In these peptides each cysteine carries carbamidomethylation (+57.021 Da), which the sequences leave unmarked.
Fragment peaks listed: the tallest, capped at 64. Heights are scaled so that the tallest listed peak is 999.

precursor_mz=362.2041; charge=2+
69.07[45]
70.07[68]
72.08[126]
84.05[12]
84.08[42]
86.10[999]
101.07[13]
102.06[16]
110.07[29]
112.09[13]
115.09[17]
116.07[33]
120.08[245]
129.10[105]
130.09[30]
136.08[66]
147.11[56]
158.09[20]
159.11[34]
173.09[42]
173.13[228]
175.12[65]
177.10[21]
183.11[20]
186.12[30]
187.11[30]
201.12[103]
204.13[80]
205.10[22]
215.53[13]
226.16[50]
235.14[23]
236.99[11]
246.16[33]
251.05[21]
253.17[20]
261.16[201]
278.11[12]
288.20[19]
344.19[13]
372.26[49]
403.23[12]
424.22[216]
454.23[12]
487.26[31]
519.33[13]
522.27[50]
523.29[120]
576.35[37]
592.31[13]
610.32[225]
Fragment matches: 72.08 = imm(V); 84.08 = imm(K-NH3); 86.10 = imm(L/I); 129.10 = y1-H2O+; 130.09 = y1-NH3+; 136.08 = imm(Y); 147.11 = y1+; 173.13 = a2+; 183.11 = b2-H2O+; 186.12 = y2-H2O+; 187.11 = y2-NH3+; 201.12 = b2+; 204.13 = y2+; 261.16 = y3+; 278.11 = YGG internal; 424.22 = y4+; 523.29 = y5+; 592.31 = y6-H2O+; 610.32 = y6+
Sequences that fit: {"ISVYGGK": "99%"}
Mods: none; Chemical formula: C33H54N8O10; Calculated mass: 722.3963 Da; Error: -3.6 ppm; Matched intensity: 71%; Bond coverage: 6 of 6; Protein match: Glucosidase (FRAAL3656, Q0RJL3); Position in protein: 80-86; Taxon: Frankia alni; Residues whose order the peaks leave open: none

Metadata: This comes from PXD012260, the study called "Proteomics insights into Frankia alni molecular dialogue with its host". organism=Frankia alni ACN14a. Sample conditions: strain: ACN14a. The peptides come from proteins digested with trypsin. The peptides were measured on Q Exactive.